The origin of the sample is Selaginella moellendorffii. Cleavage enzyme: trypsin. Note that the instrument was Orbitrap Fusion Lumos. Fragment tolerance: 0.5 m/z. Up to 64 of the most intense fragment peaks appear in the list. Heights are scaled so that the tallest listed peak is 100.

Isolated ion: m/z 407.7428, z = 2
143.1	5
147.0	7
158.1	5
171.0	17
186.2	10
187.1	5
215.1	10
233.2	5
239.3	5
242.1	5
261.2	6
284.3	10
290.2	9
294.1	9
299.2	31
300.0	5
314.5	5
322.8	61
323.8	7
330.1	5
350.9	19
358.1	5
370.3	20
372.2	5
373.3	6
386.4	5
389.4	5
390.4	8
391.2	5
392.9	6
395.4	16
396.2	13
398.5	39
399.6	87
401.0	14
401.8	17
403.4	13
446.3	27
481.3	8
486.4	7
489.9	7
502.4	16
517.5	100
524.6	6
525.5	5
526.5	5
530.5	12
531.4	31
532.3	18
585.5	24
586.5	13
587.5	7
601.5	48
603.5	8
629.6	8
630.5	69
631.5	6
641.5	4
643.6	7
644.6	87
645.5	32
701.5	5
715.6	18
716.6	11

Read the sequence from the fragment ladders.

The precursor ion (m/z 407.7428, charge 2+) has a neutral mass of 813.471 Da.

y ions read from the C-terminal end; the starting point is water plus a proton (19.018):
y2 290.2: +271.2 = possibly D + R
y3 403.4: +113.2 = L/I
y4 531.4: +128.0 = K/Q
y5 644.6: +113.2 = L/I
y6 715.6: +71.0 = A
How far from the last y ion to MH+? 98.9 = V

b ions read from the N-terminal end; the starting point is a proton (1.007):
b2 171.0: +170.0 = possibly A + V, or G + L/I
b3 284.3: +113.3 = L/I

Combined: VAL(K/Q)L[271.2 Da]. These steps give only the mass of each gap. Any L could be I.

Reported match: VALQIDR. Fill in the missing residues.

271.2: DR, 271.128 by calculation
Peptide mass: 813.471 Da (calculated).

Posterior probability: 90%
Assigned peaks:
- 143.1: a2
- 158.1: y1-NH3
- 171.0: b2
- 284.3: b3
- 290.2: y2
- 322.8: y5^2+
- 386.4: y3-NH3
- 395.4: b4-NH3
- 398.5: parent-H2O^2+
- 403.4: y3
- 531.4: y4
- 644.6: y5
- 645.5: y5 isotope
- 715.6: y6
- 716.6: y6 isotope